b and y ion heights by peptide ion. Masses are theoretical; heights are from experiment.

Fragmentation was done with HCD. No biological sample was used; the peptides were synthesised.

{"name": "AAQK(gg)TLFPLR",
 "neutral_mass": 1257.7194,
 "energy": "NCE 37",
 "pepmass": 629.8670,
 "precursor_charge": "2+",
 "peakList": [[143.081,10,"b2"],[175.119,24,"y1"],[271.140,10,"b3"],[288.203,3,"y2"],[385.256,76,"y3"],[494.801,2,"y7++"],[513.278,3,"b4"],[532.324,52,"y4"],[614.326,2,"b5"],[645.408,43,"y5"],[746.456,100,"y6"],[988.594,47,"y7"],[1116.652,10,"y8"],[1187.690,1,"y9"]]}

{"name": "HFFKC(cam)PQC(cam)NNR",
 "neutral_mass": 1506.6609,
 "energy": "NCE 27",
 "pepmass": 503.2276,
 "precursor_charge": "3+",
 "peakList": [[285.135,54,"b2"],[360.668,23,"b5++"],[394.677,54,"y6++"],[403.205,8,"y3"],[432.203,8,"b3"],[473.224,15,"b7++"],[474.692,15,"y7++"],[538.740,23,"y8++"],[563.235,46,"y4"],[612.274,77,"y9++"],[685.808,100,"y10++"],[691.294,15,"y5"],[788.347,85,"y6"],[948.377,31,"y7"]]}

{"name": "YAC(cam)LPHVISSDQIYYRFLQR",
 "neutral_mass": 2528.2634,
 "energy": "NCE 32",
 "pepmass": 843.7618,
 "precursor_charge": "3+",
 "peakList": [[175.119,6,"y1"],[303.178,1,"y2"],[395.138,43,"b3"],[508.222,3,"b4"],[563.330,2,"y4"],[643.854,19,"y9++"],[742.334,2,"b6"],[744.883,2,"y11++"],[788.399,11,"y12++"],[841.403,3,"b7"],[844.941,33,"y13++"],[894.476,22,"y14++"],[954.487,3,"b8"],[963.005,14,"y15++"],[1011.531,100,"y16++"],[1068.073,7,"y17++"],[1148.089,6,"y18++"],[1183.607,2,"y19++"],[1286.700,3,"y9"]]}

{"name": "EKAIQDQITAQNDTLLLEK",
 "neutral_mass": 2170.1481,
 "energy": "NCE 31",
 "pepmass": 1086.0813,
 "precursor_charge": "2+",
 "peakList": [[147.113,21,"y1"],[258.145,63,"b2"],[276.155,39,"y2"],[329.182,71,"b3"],[389.239,67,"y3"],[442.266,32,"b4"],[502.324,58,"y4"],[570.325,18,"b5"],[613.822,2,"b11++"],[615.408,20,"y5"],[685.352,36,"b6"],[716.455,32,"y6"],[728.357,7,"b13++"],[778.881,21,"b14++"],[813.410,22,"b7"],[831.482,16,"y7"],[835.423,11,"b15++"],[865.452,2,"y15++"],[891.965,6,"b16++"],[921.994,3,"y16++"],[926.494,31,"b8"],[945.525,30,"y8"],[948.507,3,"b17++"],[1013.029,3,"b18++"],[1021.560,7,"y18++"],[1027.542,15,"b9"],[1073.584,35,"y9"],[1098.579,13,"b10"],[1144.621,44,"y10"],[1226.638,13,"b11"],[1245.668,100,"y11"],[1340.680,5,"b12"],[1358.753,32,"y12"],[1455.707,8,"b13"],[1486.811,20,"y13"],[1556.755,5,"b14"],[1601.838,35,"y14"],[1669.839,7,"b15"],[1729.897,22,"y15"],[1782.923,4,"b16"],[1842.981,9,"y16"],[1896.007,3,"b17"],[1914.018,6,"y17"]]}

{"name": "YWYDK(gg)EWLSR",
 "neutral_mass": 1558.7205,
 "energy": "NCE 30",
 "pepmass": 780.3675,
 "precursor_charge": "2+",
 "peakList": [[175.119,7,"y1"],[262.151,19,"y2"],[350.150,49,"b2"],[375.235,14,"y3"],[466.751,2,"y6++"],[513.213,2,"b3"],[524.265,3,"y7++"],[561.314,20,"y4"],[605.796,17,"y8++"],[628.240,3,"b4"],[690.357,20,"y5"],[698.836,16,"y9++"],[870.378,1,"b5"],[932.495,24,"y6"],[999.421,3,"b6"],[1047.522,48,"y7"],[1185.500,2,"b7"],[1210.585,100,"y8"],[1298.584,1,"b8"],[1396.664,4,"y9"]]}

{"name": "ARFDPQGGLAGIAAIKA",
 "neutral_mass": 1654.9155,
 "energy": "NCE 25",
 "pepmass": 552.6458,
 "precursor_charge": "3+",
 "peakList": [[218.150,55,"y2"],[245.624,2,"b4++"],[293.700,9,"y6++"],[294.150,10,"b5++"],[322.211,2,"y7++"],[331.234,17,"y3"],[357.729,16,"y8++"],[358.180,30,"b6++"],[386.690,29,"b7++"],[402.271,28,"y4"],[414.271,8,"y9++"],[415.201,93,"b8++"],[442.782,1,"y10++"],[471.293,2,"y11++"],[471.743,95,"b9++"],[473.308,62,"y5"],[490.241,46,"b4"],[507.262,45,"b10++"],[535.773,23,"b11++"],[583.848,10,"y13++"],[586.392,15,"y6"],[587.294,5,"b5"],[592.315,13,"b12++"],[627.833,19,"b13++"],[643.414,100,"y7"],[663.352,18,"b14++"],[714.451,72,"y8"],[715.352,15,"b6"],[719.894,4,"b15++"],[772.374,9,"b7"],[827.535,7,"y9"],[829.395,64,"b8"],[884.556,8,"y10"],[941.578,24,"y11"],[942.479,18,"b9"],[1013.516,3,"b10"],[1070.538,11,"b11"],[1325.696,3,"b14"]]}

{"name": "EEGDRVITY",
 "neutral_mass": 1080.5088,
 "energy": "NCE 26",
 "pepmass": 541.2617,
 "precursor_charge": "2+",
 "peakList": [[182.081,65,"y1"],[259.092,9,"b2"],[283.129,100,"y2"],[396.213,2,"y3"],[400.201,3,"b7++"],[450.725,3,"b8++"],[587.242,2,"b5"],[651.382,2,"y5"],[686.310,9,"b6"],[766.409,1,"y6"],[799.394,59,"b7"],[823.431,41,"y7"],[900.442,27,"b8"],[952.473,4,"y8"]]}

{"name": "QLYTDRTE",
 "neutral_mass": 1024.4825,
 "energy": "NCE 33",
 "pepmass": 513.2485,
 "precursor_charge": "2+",
 "peakList": [[148.060,3,"y1"],[242.150,6,"b2"],[249.108,3,"y2"],[392.677,1,"y6++"],[405.213,19,"b3"],[439.722,5,"b7++"],[520.236,29,"y4"],[621.284,73,"y5"],[784.347,100,"y6"],[897.431,12,"y7"]]}

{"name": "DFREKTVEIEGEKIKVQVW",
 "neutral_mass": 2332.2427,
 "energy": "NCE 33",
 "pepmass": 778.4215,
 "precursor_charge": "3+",
 "peakList": [[205.097,100,"y1"],[263.103,5,"b2"],[304.166,60,"y2"],[389.198,13,"b6++"],[419.204,13,"b3"],[432.224,9,"y3"],[438.732,17,"b7++"],[450.787,3,"y7++"],[503.254,36,"b8++"],[543.819,12,"y9++"],[548.246,10,"b4"],[559.796,25,"b9++"],[608.340,8,"y10++"],[624.317,22,"b10++"],[652.828,9,"b11++"],[659.388,18,"y5"],[664.882,10,"y11++"],[676.341,23,"b5"],[717.349,13,"b12++"],[772.472,11,"y6"],[777.389,12,"b6"],[778.938,24,"y13++"],[781.396,26,"b13++"],[837.938,27,"b14++"],[876.457,16,"b7"],[900.567,9,"y7"],[901.986,10,"b15++"],[951.520,17,"b16++"],[958.030,10,"y16++"],[1005.500,36,"b8"],[1015.549,21,"b17++"],[1065.084,8,"b18++"],[1086.631,10,"y9"],[1118.584,8,"b9"],[1215.673,8,"y10"],[1247.627,10,"b10"],[1433.691,3,"b12"]]}

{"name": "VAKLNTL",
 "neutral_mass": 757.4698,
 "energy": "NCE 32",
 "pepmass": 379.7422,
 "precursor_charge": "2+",
 "peakList": [[132.102,64,"y1"],[171.113,37,"b2"],[233.150,40,"y2"],[412.292,13,"b4"],[460.277,13,"y4"],[526.335,23,"b5"],[588.372,71,"y5"],[627.382,16,"b6"],[659.409,100,"y6"]]}

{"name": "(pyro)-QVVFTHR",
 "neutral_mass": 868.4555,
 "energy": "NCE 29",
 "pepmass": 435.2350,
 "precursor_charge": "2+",
 "peakList": [[175.119,21,"y1"],[211.108,5,"b2"],[280.651,44,"y4++"],[310.176,21,"b3"],[312.178,34,"y2"],[330.185,33,"y5++"],[379.719,2,"y6++"],[413.226,100,"y3"],[457.245,3,"b4"],[558.292,4,"b5"],[560.294,96,"y4"],[659.362,17,"y5"],[695.351,1,"b6"]]}